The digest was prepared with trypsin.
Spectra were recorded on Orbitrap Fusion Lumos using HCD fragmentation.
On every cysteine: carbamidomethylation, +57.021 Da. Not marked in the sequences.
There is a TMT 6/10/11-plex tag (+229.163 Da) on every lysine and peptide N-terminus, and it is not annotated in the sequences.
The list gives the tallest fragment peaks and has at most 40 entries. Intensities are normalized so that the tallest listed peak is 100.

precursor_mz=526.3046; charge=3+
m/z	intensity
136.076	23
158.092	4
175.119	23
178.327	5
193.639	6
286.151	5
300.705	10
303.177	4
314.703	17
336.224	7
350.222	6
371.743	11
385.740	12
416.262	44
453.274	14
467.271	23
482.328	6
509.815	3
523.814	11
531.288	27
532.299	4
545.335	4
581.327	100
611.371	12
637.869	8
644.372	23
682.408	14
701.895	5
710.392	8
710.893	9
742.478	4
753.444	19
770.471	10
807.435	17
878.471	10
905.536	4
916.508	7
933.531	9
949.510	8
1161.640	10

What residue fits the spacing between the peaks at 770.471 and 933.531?
That is a gap of 163.060, so it matches tyrosine (Y) (residue mass 163.063).

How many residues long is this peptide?
Number of residues: 11.

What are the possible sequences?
{"RLEAAYLDLQR": 0.99}

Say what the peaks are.
imm. Y at 136.076; y1-17 at 158.092; y1 at 175.119; b1^2+ at 193.639; y2-17 at 286.151; y2 at 303.177; b3^2+ at 314.703; b4^2+ at 350.222; b5^2+ at 385.740; y3 at 416.262; b6^2+ at 467.271; b2-17 at 482.328; b7^2+ at 523.814; y4 at 531.288; b8^2+ at 581.327; b3-17 at 611.371; b9^2+ at 637.869; y5 at 644.372; b4-17 at 682.408; b10^2+ at 701.895; a5 at 742.478; b5-17 at 753.444; b5 at 770.471; y6 at 807.435; y7 at 878.471; a6 at 905.536; b6-17 at 916.508; b6 at 933.531; y8 at 949.510; b8 at 1161.640

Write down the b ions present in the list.
b1, b3, b4, b5, b6, b7, b8, b9 and b10.

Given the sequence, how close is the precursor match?
By calculation the m/z is 526.3051, which means an error of -1.0 ppm.

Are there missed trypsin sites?
1 skipped, after R1.

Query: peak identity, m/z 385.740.
The peak at m/z 385.740 belongs to b5^2+, i.e. the first 5 residues (RLEAA), charge 2+.